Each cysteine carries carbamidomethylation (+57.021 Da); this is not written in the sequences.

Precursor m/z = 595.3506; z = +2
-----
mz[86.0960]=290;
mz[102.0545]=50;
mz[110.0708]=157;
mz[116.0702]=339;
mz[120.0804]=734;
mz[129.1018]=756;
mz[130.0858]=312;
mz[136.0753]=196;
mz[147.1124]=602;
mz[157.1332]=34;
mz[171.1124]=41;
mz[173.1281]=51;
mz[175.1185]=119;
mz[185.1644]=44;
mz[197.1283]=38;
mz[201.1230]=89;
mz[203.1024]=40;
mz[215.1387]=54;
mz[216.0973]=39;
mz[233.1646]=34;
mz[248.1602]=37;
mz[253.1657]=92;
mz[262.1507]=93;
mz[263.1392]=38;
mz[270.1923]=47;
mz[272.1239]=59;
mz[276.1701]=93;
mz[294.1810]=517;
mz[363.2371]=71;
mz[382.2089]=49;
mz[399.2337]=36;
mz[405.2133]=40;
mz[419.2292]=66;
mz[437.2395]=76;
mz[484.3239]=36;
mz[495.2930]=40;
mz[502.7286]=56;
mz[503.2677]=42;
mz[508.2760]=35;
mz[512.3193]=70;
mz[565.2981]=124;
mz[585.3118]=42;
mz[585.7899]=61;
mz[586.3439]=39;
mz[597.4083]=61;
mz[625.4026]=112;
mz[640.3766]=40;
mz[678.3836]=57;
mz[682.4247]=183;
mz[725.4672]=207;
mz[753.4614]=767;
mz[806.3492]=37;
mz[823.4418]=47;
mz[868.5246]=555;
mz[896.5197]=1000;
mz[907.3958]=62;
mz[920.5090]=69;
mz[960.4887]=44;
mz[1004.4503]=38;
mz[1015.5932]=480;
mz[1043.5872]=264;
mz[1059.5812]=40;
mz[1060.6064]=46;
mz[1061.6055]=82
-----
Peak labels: {"86.0960": "immonium L/I", "102.0545": "immonium E", "120.0804": "immonium F", "129.1018": "y1-H2O+", "130.0858": "y1-NH3+", "147.1124": "y1+", "171.1124": "internal-IG", "253.1657": "b2-NH3+", "270.1923": "b2+", "272.1239": "internal-GAE(+14.02)", "276.1701": "y2-H2O+", "294.1810": "y2+", "382.2089": "b3-NH3+", "399.2337": "b3+", "419.2292": "y3-H2O+", "437.2395": "y3+", "484.3239": "a4+", "495.2930": "b4-NH3+", "508.2760": "y4+", "512.3193": "b4+", "565.2981": "y5+", "586.3439": "p-H2O++", "597.4083": "a5+", "625.4026": "b5+", "678.3836": "y6+", "682.4247": "b6+", "725.4672": "a7+", "753.4614": "b7+", "868.5246": "a8+", "896.5197": "b8+", "920.5090": "y8+", "1015.5932": "a9+", "1043.5872": "b9+", "1059.5812": "y9-NH3+"}
Top hit: IREIIGAE(+14.02)FK - fairly confident, 90%
Modified residues: methylation on E8; Elemental formula: C55H92N14O15; Bonds covered: 8 of 9; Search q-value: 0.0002; Measured neutral mass: 1188.687 Da

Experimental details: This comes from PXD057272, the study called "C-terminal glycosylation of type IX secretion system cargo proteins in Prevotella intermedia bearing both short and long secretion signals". Species: Prevotella intermedia ATCC 25611 = DSM 20706. Recorded for this sample: strain: ATCC 25611; medium: brain-heart infusion and tryptic soy broth with hemin, vitamin K and cysteine; time: 24 h growth. Proteins were cut into peptides with trypsin. Mass spectrometer: Orbitrap Fusion Lumos.